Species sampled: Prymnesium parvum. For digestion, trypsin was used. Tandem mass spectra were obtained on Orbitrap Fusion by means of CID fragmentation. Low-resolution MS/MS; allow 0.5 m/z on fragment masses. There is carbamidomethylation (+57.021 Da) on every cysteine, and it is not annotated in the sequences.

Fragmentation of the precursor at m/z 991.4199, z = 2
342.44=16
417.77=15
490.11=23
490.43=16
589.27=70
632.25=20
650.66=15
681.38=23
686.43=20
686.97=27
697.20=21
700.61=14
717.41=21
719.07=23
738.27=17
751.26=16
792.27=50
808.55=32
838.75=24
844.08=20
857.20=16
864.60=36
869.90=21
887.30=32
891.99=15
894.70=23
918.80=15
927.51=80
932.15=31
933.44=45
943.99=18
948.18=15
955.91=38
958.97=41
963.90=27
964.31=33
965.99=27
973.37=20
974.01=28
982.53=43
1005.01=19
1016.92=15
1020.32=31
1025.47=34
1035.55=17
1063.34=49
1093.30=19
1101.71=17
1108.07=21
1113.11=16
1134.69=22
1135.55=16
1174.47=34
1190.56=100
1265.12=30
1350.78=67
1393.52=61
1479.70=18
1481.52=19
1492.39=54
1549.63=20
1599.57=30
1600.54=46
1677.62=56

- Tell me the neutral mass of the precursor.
  1980.825 Da [(m/z − 1.00728) × 2].

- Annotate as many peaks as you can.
  y6 (589.27) | y7 (717.41) | y8 (864.60) | y11 (1190.56) | y13 (1481.52) | y18^2 (955.91) | b7 (632.25) | b8 (792.27) | b13 (1393.52) | b15 (1549.63) | b16 (1677.62) | y5 or y9^2 (490.11) | prec-18^2 (982.53)

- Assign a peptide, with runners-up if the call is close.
  AAVDSGMCPNDM[Oxidation]QVGQTGK
Assignment confidence: near certain
Also possible: -